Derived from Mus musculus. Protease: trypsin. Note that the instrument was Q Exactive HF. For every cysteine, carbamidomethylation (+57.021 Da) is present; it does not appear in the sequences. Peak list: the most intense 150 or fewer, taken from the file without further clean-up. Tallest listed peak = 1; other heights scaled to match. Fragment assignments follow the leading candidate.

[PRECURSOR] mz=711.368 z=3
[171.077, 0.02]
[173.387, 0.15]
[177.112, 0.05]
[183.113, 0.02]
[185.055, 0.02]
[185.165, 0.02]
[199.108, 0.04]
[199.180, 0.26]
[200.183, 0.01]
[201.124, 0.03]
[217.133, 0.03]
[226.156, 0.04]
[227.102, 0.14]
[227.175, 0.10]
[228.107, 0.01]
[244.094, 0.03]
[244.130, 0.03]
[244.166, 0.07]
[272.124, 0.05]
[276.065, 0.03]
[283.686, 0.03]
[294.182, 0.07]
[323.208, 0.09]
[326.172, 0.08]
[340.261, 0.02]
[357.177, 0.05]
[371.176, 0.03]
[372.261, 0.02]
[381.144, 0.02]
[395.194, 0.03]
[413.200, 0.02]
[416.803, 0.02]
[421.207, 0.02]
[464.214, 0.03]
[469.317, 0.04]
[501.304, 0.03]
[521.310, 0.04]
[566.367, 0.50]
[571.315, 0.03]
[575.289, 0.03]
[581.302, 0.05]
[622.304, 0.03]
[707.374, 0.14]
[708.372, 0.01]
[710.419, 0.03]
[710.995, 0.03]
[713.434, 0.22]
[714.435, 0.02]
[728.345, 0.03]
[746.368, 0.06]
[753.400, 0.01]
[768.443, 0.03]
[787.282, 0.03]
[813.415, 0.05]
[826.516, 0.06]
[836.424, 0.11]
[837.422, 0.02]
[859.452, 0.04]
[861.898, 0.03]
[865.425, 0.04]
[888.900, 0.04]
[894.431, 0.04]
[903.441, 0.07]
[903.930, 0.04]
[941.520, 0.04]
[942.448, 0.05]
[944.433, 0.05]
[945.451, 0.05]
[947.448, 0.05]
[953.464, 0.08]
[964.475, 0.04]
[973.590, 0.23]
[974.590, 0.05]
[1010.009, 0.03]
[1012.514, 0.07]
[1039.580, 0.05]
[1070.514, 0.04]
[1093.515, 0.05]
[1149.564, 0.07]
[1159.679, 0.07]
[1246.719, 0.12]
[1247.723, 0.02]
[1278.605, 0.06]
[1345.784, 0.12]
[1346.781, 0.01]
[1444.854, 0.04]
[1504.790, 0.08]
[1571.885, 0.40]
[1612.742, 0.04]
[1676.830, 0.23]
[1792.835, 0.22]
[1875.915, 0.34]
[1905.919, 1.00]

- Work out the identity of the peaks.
  m/z 294.18: y2 +FK
m/z 521.31: y4 +NI
m/z 707.37: y6 +AD
m/z 836.42: y7 +E
m/z 964.48: y8 +Q
m/z 1093.52: y9 +E
m/z 1792.84: y15
m/z 1905.92: y16 +L
m/z 953.46: y16^2
m/z 1010.01: y17^2 +I
m/z 227.18: b2 +LI
m/z 340.26: b3 +L
m/z 1039.58: b9
m/z 947.45: y8-NH3
m/z 199.18: a2
m/z 357.18: int. VEQ
m/z 200.18: a2+i
m/z 708.37: y6+i
m/z 837.42: y7+i

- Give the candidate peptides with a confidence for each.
  LILADREEVEQEADNIFK
How sure: high
Could also be: none in contention

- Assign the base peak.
  The signal at m/z 1905.919 is annotated y16: the last 16 residues (LADREEVEQEADNIFK), charge 1+.